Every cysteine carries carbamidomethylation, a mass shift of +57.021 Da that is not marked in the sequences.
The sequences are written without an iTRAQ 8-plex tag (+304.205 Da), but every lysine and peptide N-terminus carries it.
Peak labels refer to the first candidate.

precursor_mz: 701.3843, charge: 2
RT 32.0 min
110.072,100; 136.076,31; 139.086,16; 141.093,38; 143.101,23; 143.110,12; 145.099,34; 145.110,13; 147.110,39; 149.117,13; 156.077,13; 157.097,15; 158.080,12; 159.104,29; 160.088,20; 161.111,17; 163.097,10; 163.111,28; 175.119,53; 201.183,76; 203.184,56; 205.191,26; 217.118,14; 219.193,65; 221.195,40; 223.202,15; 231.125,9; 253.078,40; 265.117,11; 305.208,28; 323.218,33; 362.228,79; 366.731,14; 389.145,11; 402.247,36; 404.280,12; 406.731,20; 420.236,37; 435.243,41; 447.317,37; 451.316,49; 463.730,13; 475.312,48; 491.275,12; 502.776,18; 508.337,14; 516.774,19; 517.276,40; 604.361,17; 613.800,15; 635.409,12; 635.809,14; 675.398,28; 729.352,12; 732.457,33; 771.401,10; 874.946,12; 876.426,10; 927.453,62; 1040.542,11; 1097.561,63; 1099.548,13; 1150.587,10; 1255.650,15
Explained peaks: y1 (175.119), y3 (402.247), y4 (517.276), y6 (729.352), y8 (927.453), y9 (1040.542), b1 (362.228), b2 (475.312), b8-NH3 (1097.561), a2 (447.317)
Top candidate: GLPTPDDNLR
P(correct): 99%
Monoisotopic mass: 1400.7566 Da | Cleavages seen: 6 of 9 | Protein match: Venom dipeptidyl peptidase 4 (C7M84_015406, A0A3R7LWT5) | Position in protein: 746-755 | Precursor neutral mass: 1400.754 Da

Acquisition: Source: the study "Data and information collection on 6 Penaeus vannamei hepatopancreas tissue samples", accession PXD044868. This sample is of Penaeus vannamei origin. The sample: material: hepatopancreas; treatment: white spot syndrome virus infection; time: 12 h post infection. The enzyme used for digestion was trypsin. Mass spectrometer: Q Exactive HF.